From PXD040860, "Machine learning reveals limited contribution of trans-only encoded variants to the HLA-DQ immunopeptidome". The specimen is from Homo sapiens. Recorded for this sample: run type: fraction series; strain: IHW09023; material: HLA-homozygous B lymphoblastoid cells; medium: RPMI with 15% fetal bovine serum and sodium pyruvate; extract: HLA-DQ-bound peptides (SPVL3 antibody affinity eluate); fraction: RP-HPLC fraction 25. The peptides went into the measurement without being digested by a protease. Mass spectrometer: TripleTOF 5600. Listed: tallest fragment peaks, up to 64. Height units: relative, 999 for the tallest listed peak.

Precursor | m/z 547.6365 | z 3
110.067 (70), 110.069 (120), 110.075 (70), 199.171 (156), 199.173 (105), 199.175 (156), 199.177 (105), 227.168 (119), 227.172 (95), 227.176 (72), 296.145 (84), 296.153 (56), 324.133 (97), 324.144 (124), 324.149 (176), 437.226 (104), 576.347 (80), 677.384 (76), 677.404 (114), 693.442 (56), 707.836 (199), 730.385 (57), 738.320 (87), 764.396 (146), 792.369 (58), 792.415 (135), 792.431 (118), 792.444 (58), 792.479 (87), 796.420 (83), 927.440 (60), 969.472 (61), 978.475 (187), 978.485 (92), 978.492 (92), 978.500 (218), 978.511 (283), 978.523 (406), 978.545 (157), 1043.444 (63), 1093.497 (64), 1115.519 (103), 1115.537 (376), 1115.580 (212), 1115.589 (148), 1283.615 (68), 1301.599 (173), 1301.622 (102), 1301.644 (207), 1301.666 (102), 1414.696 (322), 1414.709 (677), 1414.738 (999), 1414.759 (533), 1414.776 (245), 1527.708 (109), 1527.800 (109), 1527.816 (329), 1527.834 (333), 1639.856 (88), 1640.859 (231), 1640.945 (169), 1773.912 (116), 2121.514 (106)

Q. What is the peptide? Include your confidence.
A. LLLWHWDTTQSLK
Confidence in the match: 0.99
Other possibilities: -

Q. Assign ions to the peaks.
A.
y11: 1414.709
y9: 1115.537
y12++: 764.396
y7: 792.415
immonium H: 110.069
y12: 1527.800
a2: 199.177
int LWH: 437.226
y10: 1301.622
y8: 978.492
y5: 576.347
y6: 677.384
b2: 227.176
y10-H2O: 1283.615

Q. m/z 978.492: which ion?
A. Ion: y8. m/z: 978.492. Corresponds to the last 8 residues (WDTTQSLK), charge 1+.